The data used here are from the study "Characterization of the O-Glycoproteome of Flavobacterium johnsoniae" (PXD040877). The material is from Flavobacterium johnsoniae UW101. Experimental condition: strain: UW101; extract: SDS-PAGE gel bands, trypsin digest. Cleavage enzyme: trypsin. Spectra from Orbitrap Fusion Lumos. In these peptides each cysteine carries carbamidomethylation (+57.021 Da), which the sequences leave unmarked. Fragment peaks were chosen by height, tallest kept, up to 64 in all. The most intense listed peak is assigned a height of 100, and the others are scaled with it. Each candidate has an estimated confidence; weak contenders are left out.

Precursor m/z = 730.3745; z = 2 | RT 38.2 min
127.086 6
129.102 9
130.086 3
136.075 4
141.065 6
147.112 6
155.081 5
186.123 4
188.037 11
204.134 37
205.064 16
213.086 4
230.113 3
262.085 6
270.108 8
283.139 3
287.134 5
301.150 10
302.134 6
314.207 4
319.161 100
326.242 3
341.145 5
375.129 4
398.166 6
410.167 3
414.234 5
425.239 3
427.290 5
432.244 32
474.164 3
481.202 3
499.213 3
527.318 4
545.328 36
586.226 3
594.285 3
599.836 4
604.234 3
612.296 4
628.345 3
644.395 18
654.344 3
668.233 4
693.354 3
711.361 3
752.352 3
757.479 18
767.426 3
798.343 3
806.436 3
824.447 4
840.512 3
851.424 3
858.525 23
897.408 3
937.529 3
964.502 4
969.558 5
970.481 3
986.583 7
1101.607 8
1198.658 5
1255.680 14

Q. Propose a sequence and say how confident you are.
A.
* GM[Oxidation]GPDQTLVLIN[Deamidated]GK [very high]

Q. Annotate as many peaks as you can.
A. {"int GP-CO": 127.086, "y1-H2O": 129.102, "y1-NH3": 130.086, "b2-CH4SO": 141.065, "y1": 147.112, "int GP": 155.081, "y2-H2O": 186.123, "y2": 204.134, "b2": 205.064, "int PD": 213.086, "int QT": 230.113, "b3": 262.085, "int GPD": 270.108, "y3-H2O": 301.150, "y3-NH3": 302.134, "int TLV": 314.207, "y3": 319.161, "int LVL": 326.242, "int PDQ": 341.145, "int GPDQ": 398.166, "b5-CH4SO": 410.167, "y4-H2O": 414.234, "int TLVL": 427.290, "y4": 432.244, "b5": 474.164, "y5": 545.328, "y11++": 599.836, "y12++": 628.345, "y6": 644.395, "int PDQTLV": 654.344, "y13-NH3++": 693.354, "b8-CH4SO": 752.352, "y7": 757.479, "b8-H2O": 798.343, "y8-H2O": 840.512, "b9-CH4SO": 851.424, "y8": 858.525, "b9-H2O": 897.408, "b10-CH4SO": 964.502, "y9-NH3": 969.558, "y9": 986.583, "y10": 1101.607, "y11": 1198.658, "y12": 1255.680}

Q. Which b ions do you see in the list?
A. b2, b3 and b5.

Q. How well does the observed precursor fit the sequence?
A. Compared with the calculated m/z (730.3767), the error amounts to -3.0 ppm.